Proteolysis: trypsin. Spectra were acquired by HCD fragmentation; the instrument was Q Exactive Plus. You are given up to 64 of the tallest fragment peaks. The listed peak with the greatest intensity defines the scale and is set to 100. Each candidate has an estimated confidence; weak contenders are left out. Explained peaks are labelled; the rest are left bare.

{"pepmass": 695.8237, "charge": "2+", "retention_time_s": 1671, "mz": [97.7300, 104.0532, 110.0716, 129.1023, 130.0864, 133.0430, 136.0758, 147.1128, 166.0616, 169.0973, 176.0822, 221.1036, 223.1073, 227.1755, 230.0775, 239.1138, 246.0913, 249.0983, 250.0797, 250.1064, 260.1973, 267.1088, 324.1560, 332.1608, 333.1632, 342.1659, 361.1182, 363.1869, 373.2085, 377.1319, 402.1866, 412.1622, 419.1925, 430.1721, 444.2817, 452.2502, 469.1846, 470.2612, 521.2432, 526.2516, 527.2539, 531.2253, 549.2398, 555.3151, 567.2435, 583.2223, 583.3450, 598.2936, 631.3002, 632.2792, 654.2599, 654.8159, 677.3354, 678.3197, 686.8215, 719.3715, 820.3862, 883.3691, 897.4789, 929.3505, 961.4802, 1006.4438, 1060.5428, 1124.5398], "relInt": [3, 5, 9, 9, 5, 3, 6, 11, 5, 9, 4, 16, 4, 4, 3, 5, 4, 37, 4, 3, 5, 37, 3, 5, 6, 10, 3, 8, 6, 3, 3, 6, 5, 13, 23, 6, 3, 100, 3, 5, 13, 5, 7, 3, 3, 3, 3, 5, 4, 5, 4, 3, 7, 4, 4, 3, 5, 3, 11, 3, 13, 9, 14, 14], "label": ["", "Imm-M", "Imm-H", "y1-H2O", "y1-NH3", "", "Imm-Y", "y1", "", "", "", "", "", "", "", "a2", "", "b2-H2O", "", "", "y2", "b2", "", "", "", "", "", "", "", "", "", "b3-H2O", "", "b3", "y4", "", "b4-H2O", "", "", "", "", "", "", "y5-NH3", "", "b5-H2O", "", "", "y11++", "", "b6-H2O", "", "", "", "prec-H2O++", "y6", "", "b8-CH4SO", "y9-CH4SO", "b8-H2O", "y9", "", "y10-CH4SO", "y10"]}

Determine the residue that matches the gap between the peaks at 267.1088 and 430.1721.
The residue matching the gap of 163.0633 is tyrosine (Y), residue mass 163.0633.

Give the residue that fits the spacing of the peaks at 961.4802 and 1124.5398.
A residue mass of 163.0633, that of tyrosine (Y), matches the observed gap of 163.0596.

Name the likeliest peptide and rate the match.
EHYGNAM(+15.99)QPSIK [99%]

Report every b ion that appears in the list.
b2 and b3.